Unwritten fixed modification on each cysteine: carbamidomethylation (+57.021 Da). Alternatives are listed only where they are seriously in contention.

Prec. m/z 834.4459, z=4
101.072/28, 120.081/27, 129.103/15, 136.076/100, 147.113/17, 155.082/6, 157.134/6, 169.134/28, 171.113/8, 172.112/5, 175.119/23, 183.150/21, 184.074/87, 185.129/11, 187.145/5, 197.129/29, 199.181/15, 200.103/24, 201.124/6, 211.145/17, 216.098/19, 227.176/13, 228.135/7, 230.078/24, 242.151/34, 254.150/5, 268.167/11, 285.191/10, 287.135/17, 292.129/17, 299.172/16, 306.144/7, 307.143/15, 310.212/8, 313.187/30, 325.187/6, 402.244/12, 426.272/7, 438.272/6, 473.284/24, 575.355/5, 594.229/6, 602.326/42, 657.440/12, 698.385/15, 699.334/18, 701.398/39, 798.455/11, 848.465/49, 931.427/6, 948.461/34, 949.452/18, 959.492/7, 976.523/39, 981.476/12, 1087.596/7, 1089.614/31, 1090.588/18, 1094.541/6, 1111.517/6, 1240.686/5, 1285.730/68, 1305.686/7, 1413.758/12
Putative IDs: {"AAYQCLQLYSQAVGAAIIQPVIQFVEANLR": "90%"}
PTMs: only the fixed ones | Calculated monoisotopic mass: 3333.7544 Da | Matched intensity: 70% | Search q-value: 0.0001 | Protein: Importin-95 (NCU02011, Q7SFM1) | Protein positions: 352-381 | Protein's organism: Neurospora crassa | Measured neutral mass: 3333.754 Da
Assigned peaks: {"y1": 175.12, "y3": 402.24, "y4": 473.28, "y5": 602.33, "y6": 701.40, "y7": 848.47, "y8": 976.52, "y9": 1089.61, "y11": 1285.73, "b3": 306.14, "b5": 594.23, "b8": 948.46, "b9": 1111.52, "y8-NH3": 959.49, "y12-H2O 2+": 698.39, "b8-NH3": 931.43, "int(AI-CO)": 157.13, "int(PV-CO)": 169.13, "int(AV)": 171.11, "int(AI)": 185.13, "int(PV)": 197.13, "int(II-CO)": 199.18, "int(QA)": 200.10, "int(SQ)": 216.10, "int(II)": 227.18, "int(NL)": 228.14, "int(LQ)": 242.15, "int(SQA)": 287.14, "int(YQ)": 292.13, "int(QAV)": 299.17, "int(PVI)": 310.21, "int(GAAI)": 313.19, "int(QPV)": 325.19, "int(AIIQ)": 426.27, "int(IQPV)": 438.27, "imm Q": 101.07, "imm F": 120.08, "imm Y": 136.08}

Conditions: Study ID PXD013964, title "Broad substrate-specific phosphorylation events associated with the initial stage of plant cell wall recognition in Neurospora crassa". The sample derives from Neurospora crassa. Recorded for this sample: strain: FGSC 2489; genotype: wild type; medium: Vogel's salts, pre-grown on 2% sucrose; treatment: D-xylose; dose: 2 mM; time: 2 minute. Protein cleavage by trypsin. The experiment used Q Exactive as its mass spectrometer.